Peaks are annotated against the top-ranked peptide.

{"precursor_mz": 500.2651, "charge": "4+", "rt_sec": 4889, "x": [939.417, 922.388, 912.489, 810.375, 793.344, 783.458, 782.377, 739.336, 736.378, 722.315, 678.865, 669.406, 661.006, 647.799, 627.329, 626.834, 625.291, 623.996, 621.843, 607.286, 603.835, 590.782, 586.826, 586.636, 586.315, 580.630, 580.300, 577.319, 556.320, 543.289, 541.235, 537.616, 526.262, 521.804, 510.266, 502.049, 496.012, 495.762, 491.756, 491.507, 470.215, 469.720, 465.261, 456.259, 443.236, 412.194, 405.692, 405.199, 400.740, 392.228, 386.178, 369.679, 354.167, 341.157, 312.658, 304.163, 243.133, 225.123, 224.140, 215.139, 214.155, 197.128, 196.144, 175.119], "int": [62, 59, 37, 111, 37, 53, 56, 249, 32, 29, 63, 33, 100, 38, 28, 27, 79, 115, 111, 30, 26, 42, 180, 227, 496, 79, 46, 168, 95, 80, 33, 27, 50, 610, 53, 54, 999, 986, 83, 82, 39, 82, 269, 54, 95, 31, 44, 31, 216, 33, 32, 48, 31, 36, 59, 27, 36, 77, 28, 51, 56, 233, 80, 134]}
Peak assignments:
mz,ion
496.012,precursor-NH3^4
495.762,precursor-H2O^4
521.804,y8^2
465.261,y7^2
739.336,b6-NH3
400.740,y6^2
577.319,y9-H2O^2
175.119,y1
623.996,y15^3
810.375,b7-NH3
621.843,y10^2
556.320,y4-NH3
443.236,y3-NH3
469.720,b8-H2O^2
543.289,y13^3
625.291,b5-NH3
225.123,b2-NH3
678.865,y11^2
939.417,b8-NH3
312.658,b5-H2O^2
214.155,a2
456.259,y7-H2O^2
510.266,b4-NH3
215.139,internal LE-CO
526.262,b9-H2O^2
369.679,b6-H2O^2
405.692,b7-NH3^2
590.782,b10-H2O^2
470.215,b8-NH3^2
647.799,b11-H2O^2
912.489,y7-NH3
243.133,internal LE
392.228,y6-NH3^2
669.406,y5-NH3
736.378,y12^2
386.178,internal RDN
354.167,b3-NH3
405.199,b7-H2O^2
224.140,b2-H2O
304.163,y2
Leading candidate: QLERDNAELENLIRER (firm, 99%)
Mods: none
Formula: C82H140N28O30
Monoisotopic mass: 1997.0290 Da
Explained intensity: 72%
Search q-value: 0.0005
Precursor neutral mass: 1997.031 Da

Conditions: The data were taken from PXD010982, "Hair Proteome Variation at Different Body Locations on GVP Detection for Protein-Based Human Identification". The sample under study is from Homo sapiens. Conditions of this sample: material: hair. Digestion of the proteins employed trypsin. Instrument: Q Exactive, HCD.